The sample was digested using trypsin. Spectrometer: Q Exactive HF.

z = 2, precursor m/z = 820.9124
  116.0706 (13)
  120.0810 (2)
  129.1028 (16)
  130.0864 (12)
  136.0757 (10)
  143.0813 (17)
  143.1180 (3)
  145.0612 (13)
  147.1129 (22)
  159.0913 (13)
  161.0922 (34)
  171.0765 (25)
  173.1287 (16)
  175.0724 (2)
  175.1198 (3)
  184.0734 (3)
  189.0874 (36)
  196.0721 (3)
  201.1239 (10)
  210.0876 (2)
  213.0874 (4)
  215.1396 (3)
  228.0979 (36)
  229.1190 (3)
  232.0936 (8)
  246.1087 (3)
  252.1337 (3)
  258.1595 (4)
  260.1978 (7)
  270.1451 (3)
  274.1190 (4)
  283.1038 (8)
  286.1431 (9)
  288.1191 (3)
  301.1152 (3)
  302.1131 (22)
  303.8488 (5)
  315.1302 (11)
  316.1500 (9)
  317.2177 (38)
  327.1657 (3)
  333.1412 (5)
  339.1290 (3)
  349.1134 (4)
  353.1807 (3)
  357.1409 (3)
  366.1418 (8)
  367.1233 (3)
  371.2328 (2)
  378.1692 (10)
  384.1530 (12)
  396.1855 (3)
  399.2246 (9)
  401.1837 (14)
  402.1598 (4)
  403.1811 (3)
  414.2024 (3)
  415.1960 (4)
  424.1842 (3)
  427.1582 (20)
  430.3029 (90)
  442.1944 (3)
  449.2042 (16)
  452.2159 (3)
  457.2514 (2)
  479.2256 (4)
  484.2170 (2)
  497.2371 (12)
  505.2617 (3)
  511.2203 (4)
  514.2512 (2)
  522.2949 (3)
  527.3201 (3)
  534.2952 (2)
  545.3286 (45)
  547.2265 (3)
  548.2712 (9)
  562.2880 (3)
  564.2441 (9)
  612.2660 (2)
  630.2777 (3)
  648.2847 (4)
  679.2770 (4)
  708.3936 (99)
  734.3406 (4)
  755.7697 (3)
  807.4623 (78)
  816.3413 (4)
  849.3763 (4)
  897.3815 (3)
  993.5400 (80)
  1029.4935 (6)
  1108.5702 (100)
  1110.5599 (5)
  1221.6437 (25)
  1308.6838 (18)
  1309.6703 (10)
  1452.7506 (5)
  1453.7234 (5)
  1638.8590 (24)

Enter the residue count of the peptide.
15 residues in total.

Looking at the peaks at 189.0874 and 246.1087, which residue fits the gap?
Taking the difference yields 57.0213, in agreement with glycine (G), residue mass 57.0215.

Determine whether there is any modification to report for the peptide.
No, nothing to report.

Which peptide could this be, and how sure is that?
{"TSGSSLDWVYDLGIK": "99%"}

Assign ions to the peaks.
129.1028: y1-H2O, 130.0864: y1-NH3, 136.0757: immonium Y, 145.0612: internal SG, 147.1129: y1, 159.0913: immonium W, 161.0922: a2, 171.0765: b2-H2O, 173.1287: internal SL-CO, 175.0724: internal SS, 189.0874: b2, 201.1239: internal SL, 228.0979: b3-H2O, 229.1190: internal LD, 232.0936: internal SGS, 246.1087: b3, 260.1978: y2, 274.1190: internal DW-CO, 302.1131: internal DW, 315.1302: b4-H2O, 316.1500: internal SLD, 317.2177: y3, 333.1412: b4, 378.1692: internal VYD, 399.2246: internal DLGI, 401.1837: internal DWV, 402.1598: b5-H2O, 403.1811: internal SSLD, 415.1960: internal LDW, 430.3029: y4, 449.2042: internal YDLG, 527.3201: y5-H2O, 545.3286: y5, 564.2441: internal DWVY, 630.2777: b7-H2O, 648.2847: b7, 708.3936: y6, 807.4623: y7, 993.5400: y8, 1108.5702: y9, 1221.6437: y10, 1308.6838: y11, 1452.7506: y13

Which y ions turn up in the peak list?
y1, y2, y3, y4, y5, y6, y7, y8, y9, y10, y11 and y13.

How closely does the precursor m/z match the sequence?
Taking 820.9120 as the calculated m/z, the error equals +0.5 ppm.